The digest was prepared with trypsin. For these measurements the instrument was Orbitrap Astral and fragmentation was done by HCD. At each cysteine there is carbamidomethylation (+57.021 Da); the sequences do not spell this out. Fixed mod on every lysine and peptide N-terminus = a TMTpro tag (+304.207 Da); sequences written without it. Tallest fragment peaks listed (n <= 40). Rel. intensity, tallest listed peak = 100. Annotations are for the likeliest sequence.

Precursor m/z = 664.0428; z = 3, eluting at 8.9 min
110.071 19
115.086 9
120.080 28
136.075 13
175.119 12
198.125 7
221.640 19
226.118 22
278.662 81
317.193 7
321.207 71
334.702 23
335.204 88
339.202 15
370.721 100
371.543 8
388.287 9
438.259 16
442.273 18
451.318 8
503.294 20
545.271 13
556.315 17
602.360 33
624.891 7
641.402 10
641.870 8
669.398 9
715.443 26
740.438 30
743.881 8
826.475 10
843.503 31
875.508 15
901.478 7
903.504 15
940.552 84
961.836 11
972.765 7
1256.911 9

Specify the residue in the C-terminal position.
The residue is arginine (R).

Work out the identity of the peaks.
175.119 [y1+ +R], 317.193 [y3+ +AA], 503.294 [y5+ +SV], 602.360 [y6+ +V], 715.443 [y7+ +I], 843.503 [y8+ +Q], 940.552 [y9+ +P], 442.273 [b1+ +H], 221.640 [b1++], 556.315 [b2+ +N], 278.662 [b2++], 669.398 [b3+ +I], 335.204 [b3++], 740.438 [b4+ +A], 370.721 [b4++], 903.504 [b5+ +Y], 826.475 [y8-NH3+], 641.402 [a3+], 875.508 [a5+], 198.125 [int. PQ-CO], 226.118 [int. PQ], 339.202 [int. PQI], 110.071 [imm. H], 120.080 [imm. F], 136.075 [imm. Y]

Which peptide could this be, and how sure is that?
{"HNIAYFPQIVSVAAR": "99%"}

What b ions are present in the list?
b1, b2, b3, b4 and b5.